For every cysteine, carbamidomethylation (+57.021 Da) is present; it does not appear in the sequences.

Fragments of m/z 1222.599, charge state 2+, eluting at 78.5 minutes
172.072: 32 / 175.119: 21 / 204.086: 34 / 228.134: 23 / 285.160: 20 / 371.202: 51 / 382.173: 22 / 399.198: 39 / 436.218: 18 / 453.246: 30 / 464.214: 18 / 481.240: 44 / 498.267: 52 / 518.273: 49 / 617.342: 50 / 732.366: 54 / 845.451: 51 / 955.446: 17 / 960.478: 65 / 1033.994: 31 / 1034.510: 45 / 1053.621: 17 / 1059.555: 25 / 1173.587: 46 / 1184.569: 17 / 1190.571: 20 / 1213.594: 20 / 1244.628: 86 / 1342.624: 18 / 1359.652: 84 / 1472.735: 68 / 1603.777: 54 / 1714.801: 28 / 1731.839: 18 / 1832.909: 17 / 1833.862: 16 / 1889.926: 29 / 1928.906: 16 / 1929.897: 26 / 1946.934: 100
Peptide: GNLNVGGTQMLDANVDIDVFHSK (prob. 0.99)
Monoisotopic mass: 2443.1802 Da | Bonds covered: 17 of 22 | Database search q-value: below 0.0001 | Protein: Apolipophorins (100120378, A0A7M7G5E8) | Protein positions: 2230-2252 | Measured neutral mass: 2443.183 Da | Stretches of unproven order: G1-N2, L3-N4, G7-T8, H21-K23
Annotated peaks:
172.07 b(2)
228.13 internal NL
371.20 y(3)
382.17 b(4)-NH3
399.20 b(4)
481.24 b(5)-NH3
498.27 b(5)
518.27 y(4)
617.34 y(5)
732.37 y(6)
845.45 y(7)
960.48 y(8)
1059.56 y(9)
1173.59 y(10)
1213.59 precursor-H2O^2+
1244.63 y(11)
1342.62 y(12)-NH3
1359.65 y(12)
1472.74 y(13)
1603.78 y(14)
1714.80 y(15)-NH3
1731.84 y(15)
1889.93 y(17)
1928.91 y(18)-H2O
1929.90 y(18)-NH3
1946.93 y(18)

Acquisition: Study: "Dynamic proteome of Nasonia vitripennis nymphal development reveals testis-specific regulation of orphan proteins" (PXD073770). The sample under study is from Nasonia vitripennis. Cleavage enzyme: trypsin. What were the spectra measured on? Q Exactive HF.